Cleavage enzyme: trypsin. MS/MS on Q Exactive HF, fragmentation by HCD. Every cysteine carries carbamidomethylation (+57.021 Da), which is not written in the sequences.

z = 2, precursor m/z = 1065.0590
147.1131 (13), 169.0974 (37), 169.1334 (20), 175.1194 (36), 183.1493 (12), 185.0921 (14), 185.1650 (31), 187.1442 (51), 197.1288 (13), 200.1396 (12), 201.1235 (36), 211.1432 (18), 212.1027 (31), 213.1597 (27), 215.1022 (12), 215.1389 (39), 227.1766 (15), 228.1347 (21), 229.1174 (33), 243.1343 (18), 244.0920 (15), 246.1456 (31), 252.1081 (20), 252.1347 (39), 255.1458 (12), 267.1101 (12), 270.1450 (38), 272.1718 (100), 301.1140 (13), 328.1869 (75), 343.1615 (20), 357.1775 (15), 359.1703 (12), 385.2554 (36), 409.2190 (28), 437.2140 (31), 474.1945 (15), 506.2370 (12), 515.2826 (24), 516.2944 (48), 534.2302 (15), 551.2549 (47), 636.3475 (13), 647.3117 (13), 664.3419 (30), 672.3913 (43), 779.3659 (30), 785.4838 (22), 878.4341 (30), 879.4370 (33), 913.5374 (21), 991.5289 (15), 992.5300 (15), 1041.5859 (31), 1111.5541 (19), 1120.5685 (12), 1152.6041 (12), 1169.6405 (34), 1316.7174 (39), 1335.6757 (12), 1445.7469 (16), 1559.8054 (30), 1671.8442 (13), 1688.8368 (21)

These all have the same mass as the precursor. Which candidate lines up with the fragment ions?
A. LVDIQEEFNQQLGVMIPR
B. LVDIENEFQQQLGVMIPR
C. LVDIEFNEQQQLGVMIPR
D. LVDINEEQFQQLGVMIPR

(B)
Compare the matched b and y ions: 11 for A, 15 for B, 13 for C and 13 for D.

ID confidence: 0.99
Matched peaks:
175.1194,y1
272.1718,y2
385.2554,y3
516.2944,y4
672.3913,y6
785.4838,y7
913.5374,y8
1041.5859,y9
1169.6405,y10
1316.7174,y11
1445.7469,y12
1559.8054,y13
1688.8368,y14
213.1597,b2
328.1869,b3
255.1458,y2-NH3
1152.6041,y10-NH3
1671.8442,y14-NH3
185.1650,a2
357.1775,internal IEN